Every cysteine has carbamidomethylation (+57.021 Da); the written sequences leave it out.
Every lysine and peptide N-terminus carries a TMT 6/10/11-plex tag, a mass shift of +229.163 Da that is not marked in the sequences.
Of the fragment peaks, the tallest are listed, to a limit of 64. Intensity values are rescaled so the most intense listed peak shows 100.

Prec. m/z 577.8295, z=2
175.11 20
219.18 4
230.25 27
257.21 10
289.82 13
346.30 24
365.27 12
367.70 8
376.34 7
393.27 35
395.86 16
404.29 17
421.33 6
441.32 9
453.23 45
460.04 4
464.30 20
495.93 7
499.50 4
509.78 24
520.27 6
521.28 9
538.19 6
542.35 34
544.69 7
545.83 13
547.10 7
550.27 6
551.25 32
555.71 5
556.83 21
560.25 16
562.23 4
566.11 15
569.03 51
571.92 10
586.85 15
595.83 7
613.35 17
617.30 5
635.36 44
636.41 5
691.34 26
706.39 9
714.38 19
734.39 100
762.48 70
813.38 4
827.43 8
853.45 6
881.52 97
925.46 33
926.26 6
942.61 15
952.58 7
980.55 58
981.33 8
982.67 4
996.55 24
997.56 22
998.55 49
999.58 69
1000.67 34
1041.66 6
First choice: YAGNVFVR (prob. 99%)
Mods: only the fixed ones
Formula: C51[13C]4H84N13[15N]O13
Monoisotopic mass: 1153.6447 Da
Explained intensity: 48%
From protein: Adaptor protein complex 4 (AP-4) (PAPYR_5907, A0ABQ8UJF9)
Taxon: Paratrimastix pyriformis
Observed mass: 1153.644 Da
Stretches of unproven order: none
Fragment annotation:
175.11 20 y1
219.18 4 none
230.25 27 none
257.21 10 y2-NH3
289.82 13 none
346.30 24 y6++
365.27 12 a1
367.70 8 none
376.34 7 none
393.27 35 b1
395.86 16 none
404.29 17 y3-NH3
421.33 6 y3
441.32 9 none
453.23 45 none
460.04 4 none
464.30 20 b2
495.93 7 none
499.50 4 none
509.78 24 none
520.27 6 y4
521.28 9 b3
538.19 6 none
542.35 34 none
544.69 7 none
545.83 13 none
547.10 7 none
550.27 6 none
551.25 32 none
555.71 5 none
556.83 21 none
560.25 16 none
562.23 4 none
566.11 15 none
569.03 51 parent-H2O++
571.92 10 none
586.85 15 none
595.83 7 none
613.35 17 none
617.30 5 none
635.36 44 b4
636.41 5 b4 13C
691.34 26 y6
706.39 9 a5
714.38 19 none
734.39 100 b5
762.48 70 y7
813.38 4 none
827.43 8 none
853.45 6 a6
881.52 97 b6
925.46 33 none
926.26 6 none
942.61 15 none
952.58 7 a7
980.55 58 b7
981.33 8 none
982.67 4 none
996.55 24 none
997.56 22 none
998.55 49 none
999.58 69 none
1000.67 34 none
1041.66 6 none

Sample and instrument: Sample species: Paratrimastix pyriformis. Sample details: material: cells; tmt channels: differential centrifugation subcellular fractions (LOPIT). Digest: trypsin. Spectra from Orbitrap Fusion, fragmentation method CID. Fragment masses are of low resolution, good to about 0.5 m/z.